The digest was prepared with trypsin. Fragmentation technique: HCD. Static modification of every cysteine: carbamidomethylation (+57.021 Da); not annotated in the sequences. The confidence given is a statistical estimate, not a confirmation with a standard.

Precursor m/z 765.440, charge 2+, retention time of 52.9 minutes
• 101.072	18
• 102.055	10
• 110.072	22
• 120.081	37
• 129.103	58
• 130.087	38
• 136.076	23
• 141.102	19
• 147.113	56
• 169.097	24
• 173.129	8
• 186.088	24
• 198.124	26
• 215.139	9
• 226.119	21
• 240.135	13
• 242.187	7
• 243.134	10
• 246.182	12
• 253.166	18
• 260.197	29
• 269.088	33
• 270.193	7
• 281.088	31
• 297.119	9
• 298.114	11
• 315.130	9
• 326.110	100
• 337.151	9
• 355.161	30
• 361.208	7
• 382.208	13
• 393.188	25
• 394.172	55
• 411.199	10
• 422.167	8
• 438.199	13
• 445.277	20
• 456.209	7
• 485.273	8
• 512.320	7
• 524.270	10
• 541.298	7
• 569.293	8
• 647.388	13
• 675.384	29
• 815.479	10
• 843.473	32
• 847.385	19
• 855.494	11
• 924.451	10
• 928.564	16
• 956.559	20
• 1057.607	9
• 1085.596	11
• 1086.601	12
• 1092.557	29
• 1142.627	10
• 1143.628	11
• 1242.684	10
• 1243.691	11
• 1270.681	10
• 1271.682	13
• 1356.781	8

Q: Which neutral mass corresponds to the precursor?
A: 1528.865 Da, i.e. (m/z − 1.00728) × 2.

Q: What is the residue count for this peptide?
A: The peptide has 13 residues.

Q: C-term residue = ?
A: K (lysine).

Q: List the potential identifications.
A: LRELYPALEGQLK (99%)

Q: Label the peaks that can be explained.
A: 101.072 immonium Q, 102.055 immonium E, 129.103 y1-H2O, 130.087 y1-NH3, 136.076 immonium Y, 147.113 y1, 242.187 y2-H2O, 253.166 b2-NH3, 260.197 y2, 270.193 b2, 297.119 internal EGQ-H2O, 315.130 internal EGQ, 382.208 b3-NH3, 445.277 y4, 512.320 b4, 647.388 a5, 675.384 b5, 815.479 a7, 843.473 b7, 855.494 y8, 928.564 a8, 956.559 b8, 1057.607 a9, 1085.596 b9, 1086.601 b9 13C, 1142.627 b10, 1143.628 b10 13C, 1242.684 y11-H2O, 1243.691 y11-H2O 13C, 1270.681 b11, 1271.682 b11 13C

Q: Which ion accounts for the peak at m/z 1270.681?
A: The annotation at m/z 1270.681 is b11, which stands for the first 11 residues (LRELYPALEGQ), charge 1+.

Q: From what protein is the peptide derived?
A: UDP-glucose:glycoprotein glucosyltransferase 1 (Uggt1, Q6P5E4), residues 290 to 302.

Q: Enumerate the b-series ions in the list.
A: b2, b4, b5, b7, b8, b9, b10 and b11.

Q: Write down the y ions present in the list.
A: y1, y2, y4 and y8.